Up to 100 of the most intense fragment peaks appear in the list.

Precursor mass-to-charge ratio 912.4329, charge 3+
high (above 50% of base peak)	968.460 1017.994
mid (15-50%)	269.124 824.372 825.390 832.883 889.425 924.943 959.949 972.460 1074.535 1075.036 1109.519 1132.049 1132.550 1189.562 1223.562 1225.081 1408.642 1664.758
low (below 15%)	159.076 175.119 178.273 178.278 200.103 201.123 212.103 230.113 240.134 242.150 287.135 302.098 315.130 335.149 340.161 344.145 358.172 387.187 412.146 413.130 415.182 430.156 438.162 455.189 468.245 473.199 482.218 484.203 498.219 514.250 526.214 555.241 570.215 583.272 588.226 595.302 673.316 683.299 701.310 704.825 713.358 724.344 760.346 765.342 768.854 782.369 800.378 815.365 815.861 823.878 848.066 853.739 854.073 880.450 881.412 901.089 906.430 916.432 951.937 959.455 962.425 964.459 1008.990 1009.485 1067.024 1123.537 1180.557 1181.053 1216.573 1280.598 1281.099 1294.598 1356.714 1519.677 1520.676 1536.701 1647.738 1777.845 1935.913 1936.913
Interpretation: GTQADDLVSAIQQNANHFTELFC[Carbamidomethyl]R
Confidence in the match: 99%
Lower-ranked matches: nothing close
Modified residues: carbamidomethylation on C23 | Elemental formula: C116H179N35O40S | Precursor mass error: -0.0 ppm | Share of listed intensity explained: 85% | Bond coverage: 22 of 23 | Protein's organism: Saccharomyces cerevisiae | Order not shown by the fragments: G1-T2
Interpreted peaks: 159.076 (b2), 175.119 (y1), 200.103 (internal-QA), 212.103 (internal-TQ-H2O), 230.113 (internal-TQ), 242.150 (internal-IQ), 269.124 (b3-H2O), 287.135 (b3), 302.098 (internal-ADD), 315.130 (internal-QAD), 335.149 (y2), 340.161 (b4-H2O), 344.145 (internal-DDL), 358.172 (b4), 415.182 (internal-ADDL), 430.156 (internal-QADD), 455.189 (b5-H2O), 473.199 (b5), 482.218 (y3), 570.215 (b6-H2O), 588.226 (b6), 595.302 (y4), 673.316 (a7), 683.299 (b7-H2O), 701.310 (b7), 704.825 (y11++), 724.344 (y5), 760.346 (y12-NH3++), 768.854 (y12++), 782.369 (b8-H2O), 800.378 (b8), 823.878 (y13-H2O++), 824.372 (y13-NH3++), 825.390 (y6), 832.883 (y13++), 889.425 (y14++), 906.430 (prec-H2O+++), 916.432 (y15-NH3++), 924.943 (y15++), 959.455 (y16-H2O++), 959.949 (y16-NH3++), 968.460 (y16++), 972.460 (y7), 1008.990 (y17-H2O++), 1009.485 (y17-NH3++), 1017.994 (y17++), 1074.535 (y18++), 1075.036 (y18++ M+1), 1109.519 (y8), 1123.537 (y19-NH3++), 1132.049 (y19++), 1132.550 (y19++ M+1), 1180.557 (y20-H2O++), 1181.053 (y20-NH3++), 1189.562 (y20++), 1216.573 (y21-NH3++), 1223.562 (y9), 1225.081 (y21++), 1280.598 (y22-NH3++), 1281.099 (b23++), 1294.598 (y10), 1408.642 (y11), 1519.677 (y12-NH3), 1520.676 (y12-NH3 M+1), 1536.701 (y12), 1647.738 (y13-NH3), 1664.758 (y13), 1777.845 (y14), 1935.913 (y16), 1936.913 (y16 M+1)

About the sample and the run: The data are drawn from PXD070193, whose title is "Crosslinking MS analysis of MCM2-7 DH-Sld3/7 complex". Sample from Saccharomyces cerevisiae. Proteolysis: trypsin. Instrument = Orbitrap Fusion Lumos.